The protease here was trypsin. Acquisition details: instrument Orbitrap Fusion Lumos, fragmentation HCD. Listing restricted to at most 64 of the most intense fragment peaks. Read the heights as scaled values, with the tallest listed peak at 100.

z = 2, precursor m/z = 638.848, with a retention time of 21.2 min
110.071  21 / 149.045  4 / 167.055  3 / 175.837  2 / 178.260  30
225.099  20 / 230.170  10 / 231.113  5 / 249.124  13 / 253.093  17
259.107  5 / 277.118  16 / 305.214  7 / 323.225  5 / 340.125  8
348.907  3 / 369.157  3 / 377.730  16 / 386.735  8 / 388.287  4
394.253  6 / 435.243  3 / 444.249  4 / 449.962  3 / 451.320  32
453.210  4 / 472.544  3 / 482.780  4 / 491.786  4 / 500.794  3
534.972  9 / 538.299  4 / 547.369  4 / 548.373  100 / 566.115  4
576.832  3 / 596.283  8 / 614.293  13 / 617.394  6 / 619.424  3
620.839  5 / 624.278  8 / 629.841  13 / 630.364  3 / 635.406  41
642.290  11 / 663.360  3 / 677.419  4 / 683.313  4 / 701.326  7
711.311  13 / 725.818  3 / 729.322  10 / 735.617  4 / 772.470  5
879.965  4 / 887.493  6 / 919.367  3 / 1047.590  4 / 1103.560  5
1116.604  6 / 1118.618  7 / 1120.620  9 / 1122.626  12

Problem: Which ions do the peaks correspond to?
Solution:
110.071 imm(H)
225.099 HS internal
249.124 a_2
253.093 DH internal
259.107 b_2-H2O
277.118 b_2
305.214 cleaved tag
340.125 DHS internal
377.730 y_4-H2O++
386.735 y_4++
435.243 y_5-H2O++
444.249 y_5++
451.320 y_1
453.210 IDHS internal
491.786 y_6-H2O++
500.794 y_6++
548.373 y_2
614.293 a_5
617.394 y_3-H2O
624.278 b_5-H2O
629.841 p-H2O++
635.406 y_3
642.290 b_5
701.326 a_6
711.311 b_6-H2O
729.322 b_6
772.470 y_4
887.493 y_5

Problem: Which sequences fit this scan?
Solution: EFIDHSPK(tmtpro) (99%)

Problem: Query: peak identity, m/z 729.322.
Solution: You are looking at b_6 at m/z 729.322, which corresponds to the first 6 residues (EFIDHS), charge 1+.

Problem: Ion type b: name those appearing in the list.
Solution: b2, b5 and b6.

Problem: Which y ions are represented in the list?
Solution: y1, y2, y3, y4, y5 and y6.